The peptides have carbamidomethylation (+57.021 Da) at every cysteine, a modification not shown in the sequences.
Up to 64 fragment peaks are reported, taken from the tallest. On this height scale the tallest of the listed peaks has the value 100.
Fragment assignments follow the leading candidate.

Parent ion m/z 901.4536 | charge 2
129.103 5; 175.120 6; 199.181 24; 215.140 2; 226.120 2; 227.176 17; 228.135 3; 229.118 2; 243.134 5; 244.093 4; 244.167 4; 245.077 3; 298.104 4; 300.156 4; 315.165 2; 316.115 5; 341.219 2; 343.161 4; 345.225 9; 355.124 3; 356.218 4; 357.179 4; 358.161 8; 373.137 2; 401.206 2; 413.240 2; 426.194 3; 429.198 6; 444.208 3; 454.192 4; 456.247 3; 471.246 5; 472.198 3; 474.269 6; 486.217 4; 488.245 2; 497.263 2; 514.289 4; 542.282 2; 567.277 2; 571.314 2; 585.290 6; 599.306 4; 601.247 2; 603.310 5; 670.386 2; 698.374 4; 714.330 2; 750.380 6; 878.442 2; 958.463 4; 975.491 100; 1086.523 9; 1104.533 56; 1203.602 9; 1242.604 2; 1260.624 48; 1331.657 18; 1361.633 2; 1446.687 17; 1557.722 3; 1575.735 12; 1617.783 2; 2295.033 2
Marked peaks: y1 +R = 175.12 | y3 +GI = 345.23 | y4 +E = 474.27 | y5 +E = 603.31 | y6 +F = 750.38 | y7 +Q = 878.44 | y8 +P = 975.49 | y8 2+ = 488.25 | y9 +E = 1104.53 | y10 +V = 1203.60 | y11 +G = 1260.62 | y12 +A = 1331.66 | y13 +D = 1446.69 | y14 +E = 1575.74 | b2 +LL = 227.18 | b3 +E = 356.22 | b4 +D = 471.25 | b5 +A = 542.28 | b6 +G = 599.31 | b7 +V = 698.37 | y8-NH3 = 958.46 | y9-H2O = 1086.52 | y11-H2O = 1242.60 | y14-H2O = 1557.72 | a2 = 199.18 | a5 = 514.29 | a6 = 571.31 | internal LE-CO = 215.14 | internal PQ = 226.12 | internal AGV = 228.14 | internal VE = 229.12 | internal LE = 243.13 | internal DAG = 244.09 | internal ED = 245.08 | internal EDA-H2O = 298.10 | internal EGI = 300.16 | internal EDA = 316.12 | internal DAGV = 343.16 | internal AGVE = 357.18 | internal LED = 358.16 | internal EDAG = 373.14 | internal LEDA = 429.20
Best match: LLEDAGVEPQFEEGIR [0.99]
Molecular formula: C79H124N20O28; Monoisotopic mass: 1800.8894 Da; Share of listed intensity explained: 88%; Cleavages seen: 13 of 15; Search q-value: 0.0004; Organism: Sordaria macrospora; Residues the ladder does not order: G14-I15

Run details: Organism: Sordaria macrospora. The digesting enzyme was trypsin. Mass spectrometer used: Q Exactive HF. Processing: isotope clusters collapsed and converted to charge 1; other peaks left as measured.